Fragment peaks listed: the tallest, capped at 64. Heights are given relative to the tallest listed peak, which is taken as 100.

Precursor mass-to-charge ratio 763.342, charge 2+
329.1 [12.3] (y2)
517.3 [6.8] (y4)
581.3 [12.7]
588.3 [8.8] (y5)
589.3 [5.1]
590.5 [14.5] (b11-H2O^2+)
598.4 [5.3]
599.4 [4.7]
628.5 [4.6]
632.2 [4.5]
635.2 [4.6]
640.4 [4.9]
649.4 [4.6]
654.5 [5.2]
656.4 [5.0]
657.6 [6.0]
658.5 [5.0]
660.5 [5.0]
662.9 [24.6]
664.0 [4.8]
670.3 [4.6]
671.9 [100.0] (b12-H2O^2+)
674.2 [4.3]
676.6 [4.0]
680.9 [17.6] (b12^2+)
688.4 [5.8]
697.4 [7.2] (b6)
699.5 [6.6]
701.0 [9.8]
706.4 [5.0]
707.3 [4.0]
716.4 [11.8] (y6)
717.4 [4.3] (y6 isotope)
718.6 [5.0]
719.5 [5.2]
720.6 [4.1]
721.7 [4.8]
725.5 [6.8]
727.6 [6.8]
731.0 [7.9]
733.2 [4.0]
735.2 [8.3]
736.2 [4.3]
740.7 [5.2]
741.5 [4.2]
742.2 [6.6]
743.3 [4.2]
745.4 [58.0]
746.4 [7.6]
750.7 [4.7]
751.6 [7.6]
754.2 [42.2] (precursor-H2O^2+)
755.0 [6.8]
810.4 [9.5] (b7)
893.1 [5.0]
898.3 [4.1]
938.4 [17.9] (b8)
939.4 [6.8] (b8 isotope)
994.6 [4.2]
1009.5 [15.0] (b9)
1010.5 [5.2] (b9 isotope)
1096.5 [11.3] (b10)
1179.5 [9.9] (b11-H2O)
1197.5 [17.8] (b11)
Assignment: HESLDDLQASTYF, confident
PTMs: none; Chemical formula: C67H96N16O25; Calculated monoisotopic mass: 1524.6733 Da; Matched intensity: 49%; Observed mass: 1524.669 Da; Peptide ends: one end was not made by the enzyme; Order taken from the database: H1-D6

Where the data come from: Conditions of this sample: run type: standard; material: synthetic tryptic peptide pool. Fragmentation by CID; spectra measured on Orbitrap Fusion ETD. Fragments were measured at unit resolution, so match them within 0.5 m/z. These are synthetic peptides, not a digest.